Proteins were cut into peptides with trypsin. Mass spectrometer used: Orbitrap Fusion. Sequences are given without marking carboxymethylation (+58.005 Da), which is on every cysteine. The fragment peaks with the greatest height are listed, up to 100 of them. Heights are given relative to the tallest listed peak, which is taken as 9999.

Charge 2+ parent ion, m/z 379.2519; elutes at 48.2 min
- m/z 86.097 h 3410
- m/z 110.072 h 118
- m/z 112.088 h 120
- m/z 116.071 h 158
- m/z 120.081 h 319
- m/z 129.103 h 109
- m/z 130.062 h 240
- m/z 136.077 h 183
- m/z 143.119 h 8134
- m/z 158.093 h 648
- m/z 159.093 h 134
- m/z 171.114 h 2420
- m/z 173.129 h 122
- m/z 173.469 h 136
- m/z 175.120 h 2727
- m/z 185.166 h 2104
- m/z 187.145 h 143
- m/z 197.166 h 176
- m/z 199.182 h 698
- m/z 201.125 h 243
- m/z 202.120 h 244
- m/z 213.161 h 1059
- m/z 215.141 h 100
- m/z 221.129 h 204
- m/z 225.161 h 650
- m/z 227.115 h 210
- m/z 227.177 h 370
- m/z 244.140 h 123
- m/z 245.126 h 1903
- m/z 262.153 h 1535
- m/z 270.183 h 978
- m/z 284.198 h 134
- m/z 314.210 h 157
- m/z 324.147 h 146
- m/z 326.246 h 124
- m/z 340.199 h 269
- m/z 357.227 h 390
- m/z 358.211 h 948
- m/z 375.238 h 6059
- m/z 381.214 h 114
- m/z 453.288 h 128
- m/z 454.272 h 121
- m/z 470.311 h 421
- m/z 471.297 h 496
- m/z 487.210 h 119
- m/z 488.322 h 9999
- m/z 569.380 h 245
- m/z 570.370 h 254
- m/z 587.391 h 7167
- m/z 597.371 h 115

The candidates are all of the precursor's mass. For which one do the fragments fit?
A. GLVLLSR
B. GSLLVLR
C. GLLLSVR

GLVLLSR, choice A. Matched b and y ions by option: 7 for A, 1 for B and 4 for C.

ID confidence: high
Peak assignments:
- y1, 175.120
- y2, 262.153
- y3, 375.238
- y4, 488.322
- y5, 587.391
- b2, 171.114
- b3, 270.183
- y1-NH3, 158.093
- y2-H2O, 244.140
- y2-NH3, 245.126
- y3-H2O, 357.227
- y3-NH3, 358.211
- y4-H2O, 470.311
- y4-NH3, 471.297
- y5-H2O, 569.380
- y5-NH3, 570.370
- a2, 143.119
- internal LS-CO, 173.129
- internal LV-CO, 185.166
- internal LL-CO, 199.182
- internal LS, 201.125
- internal LV, 213.161
- internal LL, 227.177
- internal LLS, 314.210
- internal LVL, 326.246
- immonium L/I, 86.097
- immonium R-NH3, 112.088